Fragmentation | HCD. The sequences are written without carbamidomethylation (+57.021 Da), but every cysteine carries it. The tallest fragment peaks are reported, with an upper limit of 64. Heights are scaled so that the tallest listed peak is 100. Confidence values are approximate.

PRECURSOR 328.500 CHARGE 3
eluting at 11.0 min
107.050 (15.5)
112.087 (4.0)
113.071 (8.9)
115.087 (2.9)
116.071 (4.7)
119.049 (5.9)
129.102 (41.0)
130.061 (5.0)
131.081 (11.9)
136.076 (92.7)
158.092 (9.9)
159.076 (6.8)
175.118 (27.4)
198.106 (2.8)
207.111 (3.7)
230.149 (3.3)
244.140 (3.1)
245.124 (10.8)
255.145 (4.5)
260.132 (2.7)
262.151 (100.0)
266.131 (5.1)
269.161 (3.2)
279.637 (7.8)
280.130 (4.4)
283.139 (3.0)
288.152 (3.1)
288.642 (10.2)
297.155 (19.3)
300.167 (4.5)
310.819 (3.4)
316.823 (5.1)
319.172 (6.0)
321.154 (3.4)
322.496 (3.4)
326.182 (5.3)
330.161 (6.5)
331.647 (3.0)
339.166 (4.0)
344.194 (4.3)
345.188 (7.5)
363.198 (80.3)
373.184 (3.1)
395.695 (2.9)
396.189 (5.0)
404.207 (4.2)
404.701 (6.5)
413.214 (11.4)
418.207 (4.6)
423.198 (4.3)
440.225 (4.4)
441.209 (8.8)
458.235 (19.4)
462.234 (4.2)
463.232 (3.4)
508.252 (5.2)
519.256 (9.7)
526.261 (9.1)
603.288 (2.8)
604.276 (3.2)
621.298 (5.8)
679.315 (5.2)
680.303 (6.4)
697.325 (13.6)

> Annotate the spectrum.
* 175.118 = y1
* 262.151 = y2
* 363.198 = y3
* 526.261 = y4
* 697.325 = y6
* 413.214 = y7++
* 159.076 = b2
* 344.194 = b4
* 458.235 = b5
* 621.298 = b6
* 158.092 = y1-NH3
* 244.140 = y2-H2O
* 245.124 = y2-NH3
* 345.188 = y3-H2O
* 508.252 = y4-H2O
* 679.315 = y6-H2O
* 680.303 = y6-NH3
* 404.207 = y7-H2O++
* 404.701 = y7-NH3++
* 269.161 = b3-H2O
* 326.182 = b4-H2O
* 440.225 = b5-H2O
* 441.209 = b5-NH3
* 603.288 = b6-H2O
* 604.276 = b6-NH3
* 396.189 = b8-H2O++
* 131.081 = a2
* 322.496 = prec-H2O+++
* 230.149 = internal TK
* 300.167 = internal KGN
* 463.232 = internal KGNY
* 112.087 = imm R-NH3
* 136.076 = imm Y

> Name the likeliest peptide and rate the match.
GTKGNYTSR, probability 99%

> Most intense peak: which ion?
The ion at m/z 262.151 is y2, corresponding to the last 2 residues (SR), charge 1+.

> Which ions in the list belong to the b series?
b2, b4, b5 and b6.

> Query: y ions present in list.
y1, y2, y3, y4, y6 and y7.

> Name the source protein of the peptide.
Tripartite motif-containing protein 29 (TRIM29, Q14134), residues 507 to 515.